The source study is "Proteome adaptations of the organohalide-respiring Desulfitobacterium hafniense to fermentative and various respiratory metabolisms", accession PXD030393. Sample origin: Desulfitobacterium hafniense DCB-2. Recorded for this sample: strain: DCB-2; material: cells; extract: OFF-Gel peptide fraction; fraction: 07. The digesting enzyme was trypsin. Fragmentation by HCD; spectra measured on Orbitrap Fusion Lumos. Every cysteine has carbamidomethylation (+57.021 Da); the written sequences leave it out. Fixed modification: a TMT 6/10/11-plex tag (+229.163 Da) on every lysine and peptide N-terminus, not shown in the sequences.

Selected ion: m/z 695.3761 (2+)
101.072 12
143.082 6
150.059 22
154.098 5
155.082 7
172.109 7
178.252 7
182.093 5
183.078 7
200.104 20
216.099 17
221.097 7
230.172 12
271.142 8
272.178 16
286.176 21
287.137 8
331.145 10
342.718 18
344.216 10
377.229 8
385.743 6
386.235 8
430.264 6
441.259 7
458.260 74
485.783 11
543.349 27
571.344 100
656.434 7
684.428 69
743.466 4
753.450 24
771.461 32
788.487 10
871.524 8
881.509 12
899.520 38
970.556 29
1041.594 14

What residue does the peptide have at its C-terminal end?
M, that is, methionine.

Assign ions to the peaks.
ion	m/z
b3	571.344
b2	458.260
b4	684.428
b6	899.520
b5	771.461
b7	970.556
a3	543.349
b5-H2O	753.450
y1	150.059
int(QA)	200.104
int(SQ)	216.099
b8	1041.594
intact tag	230.172
imm(Q)	101.072
b6-H2O	881.509
y3-H2O	331.145
b1	344.216
a6	871.524
int(QAA)	271.142
int(SQA)	287.137
a4	656.434
int(QA-CO)	172.109
y2	221.097
a2	430.264
int(AA)	143.082
a5	743.466

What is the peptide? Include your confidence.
{"NNILSQAAQAM": "very high"}